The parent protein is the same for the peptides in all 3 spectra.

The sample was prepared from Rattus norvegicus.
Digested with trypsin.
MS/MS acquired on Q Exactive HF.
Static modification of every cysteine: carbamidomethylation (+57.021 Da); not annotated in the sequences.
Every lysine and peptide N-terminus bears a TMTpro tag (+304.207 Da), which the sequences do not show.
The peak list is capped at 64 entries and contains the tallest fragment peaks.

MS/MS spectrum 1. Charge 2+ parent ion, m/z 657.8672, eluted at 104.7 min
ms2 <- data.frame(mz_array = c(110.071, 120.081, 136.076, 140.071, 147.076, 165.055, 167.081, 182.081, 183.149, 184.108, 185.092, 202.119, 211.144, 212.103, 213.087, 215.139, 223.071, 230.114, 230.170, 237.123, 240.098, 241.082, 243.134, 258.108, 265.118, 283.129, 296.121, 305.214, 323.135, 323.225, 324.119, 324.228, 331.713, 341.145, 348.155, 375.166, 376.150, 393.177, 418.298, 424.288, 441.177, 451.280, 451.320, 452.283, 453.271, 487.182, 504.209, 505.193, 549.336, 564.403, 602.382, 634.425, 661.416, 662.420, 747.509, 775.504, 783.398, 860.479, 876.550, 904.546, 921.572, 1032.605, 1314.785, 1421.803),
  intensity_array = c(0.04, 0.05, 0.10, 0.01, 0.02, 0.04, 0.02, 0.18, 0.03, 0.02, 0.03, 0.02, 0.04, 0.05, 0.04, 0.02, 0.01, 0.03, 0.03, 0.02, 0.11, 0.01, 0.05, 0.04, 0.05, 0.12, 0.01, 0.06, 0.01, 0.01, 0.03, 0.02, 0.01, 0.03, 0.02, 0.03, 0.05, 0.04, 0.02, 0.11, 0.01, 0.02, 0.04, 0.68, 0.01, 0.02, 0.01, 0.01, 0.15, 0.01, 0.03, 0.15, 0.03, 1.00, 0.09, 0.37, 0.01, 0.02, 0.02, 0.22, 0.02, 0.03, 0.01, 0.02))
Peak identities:
- imm F, 120.081
- imm Y, 136.076
- y1, 182.081
- internal PL-CO, 183.149
- internal QT-CO, 202.119
- internal PL, 211.144
- internal QT-H2O, 212.103
- internal IE-CO, 215.139
- internal QT, 230.114
- internal EQ-H2O, 240.098
- internal IE, 243.134
- internal EQ, 258.108
- y2-H2O, 265.118
- y2, 283.129
- intact tag, 305.214
- internal PLI, 324.228
- y3-H2O, 393.177
- a1, 424.288
- b1, 452.283
- internal PLIE, 453.271
- b2, 549.336
- a3, 634.425
- b3, 662.420
- a4, 747.509
- b4, 775.504
- a5, 876.550
- b5, 904.546
- b6, 1032.605
ID: FPLIEQTY 99%

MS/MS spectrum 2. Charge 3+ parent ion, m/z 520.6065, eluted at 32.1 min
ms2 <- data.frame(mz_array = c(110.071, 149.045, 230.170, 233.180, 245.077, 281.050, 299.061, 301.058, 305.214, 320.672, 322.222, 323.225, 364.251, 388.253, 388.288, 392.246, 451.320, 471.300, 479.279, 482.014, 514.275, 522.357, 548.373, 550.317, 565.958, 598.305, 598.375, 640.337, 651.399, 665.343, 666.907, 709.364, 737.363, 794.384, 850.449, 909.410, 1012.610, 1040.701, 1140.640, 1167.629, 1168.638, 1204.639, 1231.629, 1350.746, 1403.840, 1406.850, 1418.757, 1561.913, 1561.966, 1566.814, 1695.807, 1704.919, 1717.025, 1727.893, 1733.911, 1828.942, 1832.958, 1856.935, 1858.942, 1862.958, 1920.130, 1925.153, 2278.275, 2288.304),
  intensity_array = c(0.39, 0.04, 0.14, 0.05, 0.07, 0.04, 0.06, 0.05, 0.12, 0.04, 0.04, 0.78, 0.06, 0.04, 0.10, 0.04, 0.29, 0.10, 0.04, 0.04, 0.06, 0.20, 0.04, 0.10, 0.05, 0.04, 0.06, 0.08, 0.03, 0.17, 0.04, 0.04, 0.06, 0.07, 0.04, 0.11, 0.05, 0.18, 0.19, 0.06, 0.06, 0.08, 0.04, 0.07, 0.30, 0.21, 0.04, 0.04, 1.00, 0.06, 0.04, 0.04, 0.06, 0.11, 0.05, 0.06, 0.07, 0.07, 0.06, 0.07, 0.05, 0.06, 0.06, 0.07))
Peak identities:
- intact tag, 305.214
- a1, 364.251
- b1, 392.246
- y1, 451.320
- b2, 479.279
- y2, 522.357
- b3, 550.317
- y3, 651.399
- b4, 665.343
- b5, 794.384
- b6, 909.410
ID: SSAN(deam)EDEAK 99%

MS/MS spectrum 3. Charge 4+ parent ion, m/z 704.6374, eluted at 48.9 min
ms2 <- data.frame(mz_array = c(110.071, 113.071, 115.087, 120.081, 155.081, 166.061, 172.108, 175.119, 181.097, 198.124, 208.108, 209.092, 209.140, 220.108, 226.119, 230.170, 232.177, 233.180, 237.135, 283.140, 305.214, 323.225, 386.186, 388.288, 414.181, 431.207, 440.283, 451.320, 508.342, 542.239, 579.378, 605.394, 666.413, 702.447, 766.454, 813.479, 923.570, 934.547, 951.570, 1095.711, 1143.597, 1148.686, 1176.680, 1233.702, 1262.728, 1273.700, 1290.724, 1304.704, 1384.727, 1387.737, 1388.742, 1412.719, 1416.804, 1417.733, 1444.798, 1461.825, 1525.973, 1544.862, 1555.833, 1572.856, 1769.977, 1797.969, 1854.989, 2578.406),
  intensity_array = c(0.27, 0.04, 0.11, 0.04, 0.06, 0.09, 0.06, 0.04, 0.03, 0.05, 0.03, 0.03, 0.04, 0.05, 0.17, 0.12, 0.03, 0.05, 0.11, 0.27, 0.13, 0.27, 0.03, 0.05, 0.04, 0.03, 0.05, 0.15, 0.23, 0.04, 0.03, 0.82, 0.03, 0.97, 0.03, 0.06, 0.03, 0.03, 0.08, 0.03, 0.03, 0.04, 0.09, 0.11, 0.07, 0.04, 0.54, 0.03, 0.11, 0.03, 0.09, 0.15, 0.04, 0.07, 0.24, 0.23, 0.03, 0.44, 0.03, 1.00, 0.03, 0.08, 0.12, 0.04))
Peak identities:
- internal GP, 155.081
- internal PQ-CO, 198.124
- internal PQ, 226.119
- internal PQG, 283.140
- intact tag, 305.214
- internal PQGM, 414.181
- y1, 451.320
- y2, 508.342
- internal PQGMQ, 542.239
- y3, 605.394
- y4, 702.447
- b4-NH3, 766.454
- y5-NH3, 813.479
- a6, 923.570
- b6-NH3, 934.547
- b6, 951.570
- a8, 1148.686
- b8, 1176.680
- b9, 1233.702
- a10, 1262.728
- b10-NH3, 1273.700
- b10, 1290.724
- a12, 1416.804
- b12, 1444.798
- a13, 1544.862
- b13-NH3, 1555.833
- b13, 1572.856
- a15, 1769.977
- b15, 1797.969
- b16, 1854.989
ID: PPQRPAPQGGPGQPQGMQPPGK 99%

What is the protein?
Synapsin-2 (Syn2, Q63537).

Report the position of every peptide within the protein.
FPLIEQTY (245-252), PPQRPAPQGGPGQPQGMQPPGK (450-471), SSANEDEAK (561-569).

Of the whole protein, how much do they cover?
7% coverage, from 39 of 586 residues.